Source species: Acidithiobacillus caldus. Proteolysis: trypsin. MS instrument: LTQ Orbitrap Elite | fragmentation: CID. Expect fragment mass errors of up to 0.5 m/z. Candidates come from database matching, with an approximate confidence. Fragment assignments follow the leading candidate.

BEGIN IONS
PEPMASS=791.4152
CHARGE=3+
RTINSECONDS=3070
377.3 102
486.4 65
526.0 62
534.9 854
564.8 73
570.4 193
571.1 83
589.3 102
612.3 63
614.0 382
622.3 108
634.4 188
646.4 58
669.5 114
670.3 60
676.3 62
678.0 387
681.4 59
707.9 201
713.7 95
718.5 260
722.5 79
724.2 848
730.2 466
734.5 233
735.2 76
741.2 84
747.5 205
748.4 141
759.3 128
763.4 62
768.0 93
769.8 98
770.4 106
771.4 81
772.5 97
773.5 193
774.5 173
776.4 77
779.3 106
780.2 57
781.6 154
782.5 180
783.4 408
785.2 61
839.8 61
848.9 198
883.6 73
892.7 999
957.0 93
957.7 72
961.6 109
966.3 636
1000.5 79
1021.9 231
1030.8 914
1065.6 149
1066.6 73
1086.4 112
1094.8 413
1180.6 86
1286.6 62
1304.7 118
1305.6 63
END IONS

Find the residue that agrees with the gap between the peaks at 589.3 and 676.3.
The gap equals 87.0 and corresponds to serine (S), which has a residue mass of 87.0.

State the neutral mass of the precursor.
The m/z less the proton mass (1.00728), all multiplied by 3, is 2371.224 Da.

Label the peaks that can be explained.
773.5 is y6, 486.4 is y8 2+, 534.9 is y9 2+, 570.4 is y10 2+, 614.0 is y11 2+, 678.0 is y12 2+, 734.5 is y13 2+, 785.2 is y14 2+, 848.9 is y15 2+, 892.7 is y16 2+, 966.3 is y17 2+, 1030.8 is y18 2+, 1094.8 is y19 2+, 730.2 is y19 3+, 768.0 is y20 3+, 589.3 is b5, 676.3 is b6, 1304.7 is b12, 883.6 is y16-H2O 2+, 1000.5 is b9-H2O, 564.8 is b10-H2O 2+, 1286.6 is b12-H2O, 741.2 is b14-H2O 2+, 957.0 is b18 2+ or y17-H2O 2+, 1305.6 is b12 13C

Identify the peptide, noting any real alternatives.
- ALQEFSQTIQSAPPTAELERR	0.99

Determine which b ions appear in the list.
b5, b6 and b12.

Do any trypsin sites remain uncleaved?
The missed-cleavage count is 1, with no cut after R20.

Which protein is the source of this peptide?
Thioredoxin (BAE27_10010, A0A1E7YLB5), residues 191 to 211.

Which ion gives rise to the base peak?
m/z 892.7, ion y16 2+, the last 16 residues (SQTIQSAPPTAELERR), charge 2+.